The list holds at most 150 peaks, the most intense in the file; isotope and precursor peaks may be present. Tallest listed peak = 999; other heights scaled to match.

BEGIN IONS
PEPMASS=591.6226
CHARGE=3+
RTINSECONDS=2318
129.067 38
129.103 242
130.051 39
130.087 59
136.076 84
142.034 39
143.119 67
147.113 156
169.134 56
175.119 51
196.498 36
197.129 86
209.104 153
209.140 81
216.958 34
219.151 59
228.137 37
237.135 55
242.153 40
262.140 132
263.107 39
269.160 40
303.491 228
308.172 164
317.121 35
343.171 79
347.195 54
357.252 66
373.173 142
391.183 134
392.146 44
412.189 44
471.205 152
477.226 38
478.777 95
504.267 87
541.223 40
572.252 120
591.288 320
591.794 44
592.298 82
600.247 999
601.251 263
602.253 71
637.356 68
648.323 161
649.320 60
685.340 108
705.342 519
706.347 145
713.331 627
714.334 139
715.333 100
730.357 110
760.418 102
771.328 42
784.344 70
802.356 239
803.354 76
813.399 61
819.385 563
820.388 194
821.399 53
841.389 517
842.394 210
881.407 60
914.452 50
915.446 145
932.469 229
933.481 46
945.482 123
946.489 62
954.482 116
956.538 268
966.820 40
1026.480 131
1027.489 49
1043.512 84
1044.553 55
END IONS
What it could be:
1. AHVM(+31.99)EIQLNGGSIEDK, probability 0.90
Mods: dioxidation on M4; Molecular formula: C73H121N21O28S; Theoretical neutral mass: 1771.8411 Da; Error: +2.8 ppm; Bond coverage: 13 of 15; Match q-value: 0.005; Precursor neutral mass: 1771.846 Da; Residues whose order the peaks leave open: A1-H2, G11-S12
Fragment assignments:
* 129.103 = y_1-H2O+
* 130.087 = y_1-NH3+
* 147.113 = y_1+
* 209.104 = b_2+
* 209.140 = internal HV-CO
* 228.137 = internal LN
* 237.135 = internal HV
* 262.140 = y_2+
* 263.107 = internal VM(+31.99)
* 308.172 = b_3+
* 373.173 = y_3-H2O+
* 391.183 = y_3+
* 392.146 = internal VM(+31.99)E
* 412.189 = b_7-H2O++
* 471.205 = b_4+
* 504.267 = y_4+
* 572.252 = a_5+
* 600.247 = b_5+
* 601.251 = b_5+ M+1
* 602.253 = b_5+ M+2
* 648.323 = y_6+
* 649.320 = y_6+ M+1
* 685.340 = a_6+
* 705.342 = y_7+
* 706.347 = y_7+ M+1
* 713.331 = b_6+
* 714.334 = b_6+ M+1
* 715.333 = b_6+ M+2
* 802.356 = y_8-NH3+
* 803.354 = y_8-NH3+ M+1
* 813.399 = a_7+
* 819.385 = y_8+
* 820.388 = y_8+ M+1
* 821.399 = y_8+ M+2
* 841.389 = b_7+
* 842.394 = b_7+ M+1
* 914.452 = y_9-H2O+
* 915.446 = y_9-NH3+
* 932.469 = y_9+
* 933.481 = y_9+ M+1
* 954.482 = b_8+
* 1043.512 = y_10-NH3+

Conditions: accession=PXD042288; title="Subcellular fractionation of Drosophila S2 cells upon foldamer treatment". The specimen is from Drosophila melanogaster. Conditions of this sample: material: cultured cells; medium: Schneider's Drosophila medium; time: 48 h. Enzyme used for proteolysis: trypsin. Run on Q Exactive HF, fragmented with HCD.